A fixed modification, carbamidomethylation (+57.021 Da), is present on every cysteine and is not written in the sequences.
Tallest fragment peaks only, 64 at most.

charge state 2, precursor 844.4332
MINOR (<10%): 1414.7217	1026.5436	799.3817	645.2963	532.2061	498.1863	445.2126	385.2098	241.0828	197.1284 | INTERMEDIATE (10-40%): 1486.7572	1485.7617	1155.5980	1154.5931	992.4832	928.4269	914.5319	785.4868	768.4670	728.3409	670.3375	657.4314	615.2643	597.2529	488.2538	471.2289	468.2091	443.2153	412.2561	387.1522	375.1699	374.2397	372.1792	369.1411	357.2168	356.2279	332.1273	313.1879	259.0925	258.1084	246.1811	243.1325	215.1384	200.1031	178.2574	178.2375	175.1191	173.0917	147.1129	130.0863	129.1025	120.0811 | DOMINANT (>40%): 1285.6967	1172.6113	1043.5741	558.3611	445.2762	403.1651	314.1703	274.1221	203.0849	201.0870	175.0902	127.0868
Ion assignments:
y1-H2O	129.10
y1-NH3	130.09
y1	147.11
internal AE-CO	173.09
a2	175.09
internal AQ	200.10
internal AE	201.09
b2	203.08
internal EL-CO	215.14
internal EE-H2O	241.08
internal EL	243.13
y2	246.18
internal EQ	258.11
internal EE	259.09
b3	274.12
internal LAQ	313.19
internal AEL	314.17
internal MAE	332.13
y3-H2O	356.23
y3-NH3	357.22
internal EEQ-H2O	369.14
internal ELE	372.18
y3	374.24
a4	375.17
internal EEQ	387.15
b4	403.17
internal QVLA	412.26
internal AELE	443.22
internal MAEL	445.21
y4	445.28
y5	558.36
b6	645.30
y6	657.43
y7-NH3	768.47
y7	785.49
y8	914.53
y9-NH3	1026.54
y9	1043.57
y10-NH3	1155.60
y10	1172.61
y11	1285.70
Likeliest peptide: AMAELEEEQVLAQVK
Estimated confidence: firm, 99%
Other possibilities: none close
Modifications: none
Formula: C72H122N18O26S
Calculated monoisotopic mass: 1686.8498 Da
Bond coverage: 13 of 14
Neutral mass: 1686.852 Da

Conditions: Taxon: Moorella thermoacetica ATCC 39073. Sample details: strain: ATCC 39073. Proteolysis was carried out with trypsin. Tandem mass spectra were obtained on Orbitrap Fusion Lumos by means of HCD fragmentation.